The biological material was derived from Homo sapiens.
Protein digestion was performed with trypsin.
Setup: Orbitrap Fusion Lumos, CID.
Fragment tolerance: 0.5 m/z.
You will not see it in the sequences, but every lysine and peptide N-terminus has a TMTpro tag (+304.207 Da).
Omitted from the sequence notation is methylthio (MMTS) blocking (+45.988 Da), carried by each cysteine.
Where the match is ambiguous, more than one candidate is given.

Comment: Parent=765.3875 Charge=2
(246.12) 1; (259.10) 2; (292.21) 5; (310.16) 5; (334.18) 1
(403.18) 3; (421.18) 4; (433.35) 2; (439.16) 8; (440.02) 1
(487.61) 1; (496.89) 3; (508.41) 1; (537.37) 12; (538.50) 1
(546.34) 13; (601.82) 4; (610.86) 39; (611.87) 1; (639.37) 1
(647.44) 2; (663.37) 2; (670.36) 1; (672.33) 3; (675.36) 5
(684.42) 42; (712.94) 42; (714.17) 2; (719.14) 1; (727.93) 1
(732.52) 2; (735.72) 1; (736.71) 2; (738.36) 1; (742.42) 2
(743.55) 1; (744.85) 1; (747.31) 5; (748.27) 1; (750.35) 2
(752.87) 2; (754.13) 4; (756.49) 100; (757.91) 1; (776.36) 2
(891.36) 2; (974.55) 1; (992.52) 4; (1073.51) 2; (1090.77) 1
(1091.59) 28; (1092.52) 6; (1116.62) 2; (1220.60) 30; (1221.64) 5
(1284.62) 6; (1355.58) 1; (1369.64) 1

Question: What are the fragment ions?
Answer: 292.21 is y3-18; 310.16 is y3; 421.18 is y4-18; 439.16 is y4; 440.02 is y4 isotope; 546.34 is b2; 756.49 is p-18^2; 776.36 is b4; 992.52 is b6; 1091.59 is b7; 1092.52 is b7 isotope; 1220.60 is b8; 1221.64 is b8 isotope

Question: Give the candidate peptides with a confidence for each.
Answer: QITEDTVEFGS
Est. probability: 0.99
Alternatives: none in contention

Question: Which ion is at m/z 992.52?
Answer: Peak m/z 992.52 -> b6: the first 6 residues (QITEDT), charge 1+.

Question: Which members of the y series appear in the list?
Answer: y3 and y4.

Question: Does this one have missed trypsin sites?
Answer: No site was missed.